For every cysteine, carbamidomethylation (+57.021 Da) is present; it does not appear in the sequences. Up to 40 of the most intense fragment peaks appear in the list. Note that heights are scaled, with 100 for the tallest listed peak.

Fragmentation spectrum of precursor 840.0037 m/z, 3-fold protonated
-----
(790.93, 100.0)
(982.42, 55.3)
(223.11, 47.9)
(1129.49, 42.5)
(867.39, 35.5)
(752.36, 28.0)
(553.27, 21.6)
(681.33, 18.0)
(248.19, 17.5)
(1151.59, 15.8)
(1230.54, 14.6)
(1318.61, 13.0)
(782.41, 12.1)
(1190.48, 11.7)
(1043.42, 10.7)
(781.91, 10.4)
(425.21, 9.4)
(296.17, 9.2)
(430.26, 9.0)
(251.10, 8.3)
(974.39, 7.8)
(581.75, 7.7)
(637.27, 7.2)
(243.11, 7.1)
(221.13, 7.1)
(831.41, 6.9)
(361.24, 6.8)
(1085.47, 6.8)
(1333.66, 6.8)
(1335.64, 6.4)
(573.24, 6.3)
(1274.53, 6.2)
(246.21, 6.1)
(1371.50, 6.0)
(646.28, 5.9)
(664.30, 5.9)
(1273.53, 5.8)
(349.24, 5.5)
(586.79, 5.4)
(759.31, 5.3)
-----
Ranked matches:
1. SYNQEHSQS(+79.97)FTFDDAQQEDR(+6.02) | 75%
2. SYNQEHS(+79.97)QSFTFDDAQQEDR(+6.02) | 25%
Taxon: Homo sapiens
Peaks accounted for (first sequence):
  223.11 a2
  243.11 internal-NQ
  251.10 b2
  296.17 y2
  425.21 y3
  553.27 y4
  664.30 y5-NH3
  681.33 y5
  752.36 y6
  759.31 b6
  867.39 y7
  974.39 b8
  982.42 y8
  1043.42 b9-H3PO4
  1085.47 y18-H3PO4++
  1129.49 y9
  1190.48 b10-H3PO4
  1230.54 y10
  1371.50 b11-H2O

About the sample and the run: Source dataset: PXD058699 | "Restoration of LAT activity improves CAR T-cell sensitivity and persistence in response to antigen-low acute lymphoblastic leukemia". Species sampled: Homo sapiens. Recorded for this sample: strain: Jurkat (CD22BBz CAR clone) co-incubated with NALM6; material: cells; time: 15 min co-incubation; extract: phosphopeptides (TiO2 and Fe-NTA enrichment); fraction: high pH fraction 11. Protein cleavage by trypsin. MS2 spectra: HCD, acquired on Q Exactive HF-X.